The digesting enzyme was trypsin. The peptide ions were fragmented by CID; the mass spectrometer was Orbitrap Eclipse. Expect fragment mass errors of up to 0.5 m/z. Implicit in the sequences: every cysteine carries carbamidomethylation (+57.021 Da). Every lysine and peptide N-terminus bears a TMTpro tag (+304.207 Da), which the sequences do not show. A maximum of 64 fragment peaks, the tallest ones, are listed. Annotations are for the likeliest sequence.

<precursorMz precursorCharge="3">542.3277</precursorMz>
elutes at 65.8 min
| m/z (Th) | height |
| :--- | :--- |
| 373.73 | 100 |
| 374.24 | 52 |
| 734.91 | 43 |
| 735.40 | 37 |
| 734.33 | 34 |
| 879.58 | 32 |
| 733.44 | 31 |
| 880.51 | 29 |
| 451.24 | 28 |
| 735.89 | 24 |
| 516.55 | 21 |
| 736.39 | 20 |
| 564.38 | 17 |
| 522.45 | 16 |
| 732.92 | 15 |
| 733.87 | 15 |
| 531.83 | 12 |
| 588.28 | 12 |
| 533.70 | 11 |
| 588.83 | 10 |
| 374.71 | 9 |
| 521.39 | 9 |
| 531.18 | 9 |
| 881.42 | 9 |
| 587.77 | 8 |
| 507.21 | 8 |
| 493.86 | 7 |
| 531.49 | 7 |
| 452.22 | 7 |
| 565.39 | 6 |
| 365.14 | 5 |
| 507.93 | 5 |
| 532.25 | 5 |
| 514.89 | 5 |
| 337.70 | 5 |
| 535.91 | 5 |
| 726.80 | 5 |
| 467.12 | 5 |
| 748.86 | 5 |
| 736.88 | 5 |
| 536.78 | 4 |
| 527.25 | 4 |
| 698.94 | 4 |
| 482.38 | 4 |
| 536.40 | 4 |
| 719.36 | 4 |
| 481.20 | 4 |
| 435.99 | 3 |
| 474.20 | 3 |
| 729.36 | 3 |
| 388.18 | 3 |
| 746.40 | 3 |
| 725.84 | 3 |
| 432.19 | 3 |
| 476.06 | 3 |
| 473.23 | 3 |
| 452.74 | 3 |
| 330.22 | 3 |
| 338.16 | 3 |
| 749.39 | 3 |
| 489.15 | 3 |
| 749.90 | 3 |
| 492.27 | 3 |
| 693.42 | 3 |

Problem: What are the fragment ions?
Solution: 373.73 b4²⁺; 451.24 y1; 452.22 y1 13C; 522.45 b6-H2O²⁺; 531.18 b6²⁺; 564.38 y2; 565.39 y2 13C; 588.28 b7²⁺; 693.42 y3; 746.40 b4; 879.58 y4

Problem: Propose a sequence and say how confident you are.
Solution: RAVDWELK
How sure: strong, 95%
Also possible: none found

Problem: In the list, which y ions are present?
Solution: y1, y2, y3 and y4.

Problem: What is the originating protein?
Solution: Proline--tRNA ligase (proS, A0A291QGG4), residues 336 to 343.

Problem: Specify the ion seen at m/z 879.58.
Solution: For m/z 879.58, the assignment is y4: the last 4 residues (WELK), charge 1+.

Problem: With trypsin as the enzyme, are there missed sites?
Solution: Total missed: 1 (after R1).